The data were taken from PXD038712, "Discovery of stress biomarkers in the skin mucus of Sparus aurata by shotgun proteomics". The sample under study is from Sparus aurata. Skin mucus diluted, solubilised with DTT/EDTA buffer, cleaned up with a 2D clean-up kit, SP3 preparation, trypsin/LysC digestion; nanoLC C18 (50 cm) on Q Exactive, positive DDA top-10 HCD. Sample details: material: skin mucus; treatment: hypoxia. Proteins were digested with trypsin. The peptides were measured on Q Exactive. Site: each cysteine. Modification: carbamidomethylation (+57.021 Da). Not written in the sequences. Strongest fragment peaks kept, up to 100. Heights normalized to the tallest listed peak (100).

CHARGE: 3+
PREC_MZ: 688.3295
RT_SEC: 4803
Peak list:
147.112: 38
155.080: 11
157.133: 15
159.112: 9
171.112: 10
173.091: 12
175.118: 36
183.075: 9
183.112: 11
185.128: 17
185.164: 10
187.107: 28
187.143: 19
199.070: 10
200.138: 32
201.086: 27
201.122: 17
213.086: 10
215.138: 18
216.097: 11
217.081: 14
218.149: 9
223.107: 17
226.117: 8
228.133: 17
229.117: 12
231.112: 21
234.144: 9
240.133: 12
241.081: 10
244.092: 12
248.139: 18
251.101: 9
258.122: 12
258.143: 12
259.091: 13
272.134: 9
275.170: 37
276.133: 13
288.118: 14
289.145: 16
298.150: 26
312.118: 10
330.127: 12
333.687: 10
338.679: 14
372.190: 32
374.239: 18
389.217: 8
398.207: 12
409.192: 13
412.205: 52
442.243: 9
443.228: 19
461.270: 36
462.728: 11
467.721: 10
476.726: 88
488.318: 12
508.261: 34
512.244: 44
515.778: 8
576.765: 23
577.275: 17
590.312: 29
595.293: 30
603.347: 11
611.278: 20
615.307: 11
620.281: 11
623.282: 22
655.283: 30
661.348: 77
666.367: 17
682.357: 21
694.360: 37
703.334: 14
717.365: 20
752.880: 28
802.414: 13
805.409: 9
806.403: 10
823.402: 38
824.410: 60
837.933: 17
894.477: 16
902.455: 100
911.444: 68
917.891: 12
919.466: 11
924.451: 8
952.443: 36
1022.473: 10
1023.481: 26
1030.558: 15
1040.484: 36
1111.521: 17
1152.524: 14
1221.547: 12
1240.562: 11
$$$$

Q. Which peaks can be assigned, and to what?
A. y1 147.112 | int. VS-28 159.112 | int. EA-28 173.091 | int. EA-18 183.075 | int. VS 187.107 | int. ES-18 199.070 | y2-18 200.138 | int. EA 201.086 | y2-17 201.122 | int. ES 217.081 | y2 218.149 | int. SY-28 223.107 | int. VGA 228.133 | int. VE 229.117 | int. EE-18 241.081 | int. SY 251.101 | y3-17 258.143 | int. EE 259.091 | b2 272.134 | y3 275.170 | int. AES 288.118 | b5-18(2+) 289.145 | b5(2+) 298.150 | int. EEA-18 312.118 | int. EEA 330.127 | b6-18(2+) 338.679 | y4 374.239 | b3 409.192 | b7(2+) 412.205 | y5 461.270 | b8-18(2+) 467.721 | b8(2+) 476.726 | b4 508.261 | b9(2+) 512.244 | b10(2+) 576.765 | y6 590.312 | b5 595.293 | b11-18(2+) 611.278 | b11(2+) 620.281 | y7 661.348 | a6 666.367 | b6 694.360 | y8-18 806.403 | b7 823.402 | y8 824.410 | y9 911.444 | a8 924.451 | b8 952.443 | y10-18 1022.473 | b9 1023.481 | y10 1040.484 | y11 1111.521 | b10 1152.524 | b11-18 1221.547 | y12 1240.562

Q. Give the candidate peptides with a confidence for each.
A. DRHVSVEEAESYAESVGAK
Confidence in the match: very strong, 99%

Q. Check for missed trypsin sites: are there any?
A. The sequence shows 1: after R2.

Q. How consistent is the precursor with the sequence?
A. +3.1 ppm, based on a calculated m/z of 688.3274.

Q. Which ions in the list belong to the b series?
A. b2, b3, b4, b5, b6, b7, b8, b9, b10 and b11.